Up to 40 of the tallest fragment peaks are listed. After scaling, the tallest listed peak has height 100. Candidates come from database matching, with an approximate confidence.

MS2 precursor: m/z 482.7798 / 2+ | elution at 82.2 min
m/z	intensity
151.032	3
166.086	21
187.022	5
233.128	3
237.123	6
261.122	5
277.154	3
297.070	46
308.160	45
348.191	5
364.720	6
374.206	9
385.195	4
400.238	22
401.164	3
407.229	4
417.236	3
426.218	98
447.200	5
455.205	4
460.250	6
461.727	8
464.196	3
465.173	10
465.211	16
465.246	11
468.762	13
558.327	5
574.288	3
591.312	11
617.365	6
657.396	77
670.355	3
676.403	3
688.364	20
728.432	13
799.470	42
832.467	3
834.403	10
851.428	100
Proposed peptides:
- IYAPLVAAF	0.99
Modifications: none
Elemental formula: C49H73N9O11
Share of listed intensity explained: 35%
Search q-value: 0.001
Protein: Attractin (ATRN, O75882)
Residues: 194-202
Matched peaks: b6 (657.396) | y3 (308.160) | b8 (799.470) | y1 (166.086) | b7 (728.432) | y6 (617.365) | y2 (237.123) | b3 (348.191) | b5 (558.327) | y4 (407.229) | b2 (277.154)

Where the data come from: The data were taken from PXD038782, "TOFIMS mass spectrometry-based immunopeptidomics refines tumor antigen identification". Sample from Homo sapiens. The study implements ion mobility timsTOF mass spectrometry for immunopeptidomics of HLA-presented peptides and compares it with orbitrap-based immunopeptidomics on benign and malignant primary samples of solid tissue and hematological origin. Benign tissue immunopeptidomes were used to build reference databases and to identify tumor antigens. Sample conditions: extract: HLA ligand immunoaffinity purification; method: Orbitrap Fusion Lumos DDA. Was there a digestion step? No, the peptides were measured without protease treatment. The method of fragmentation was CID.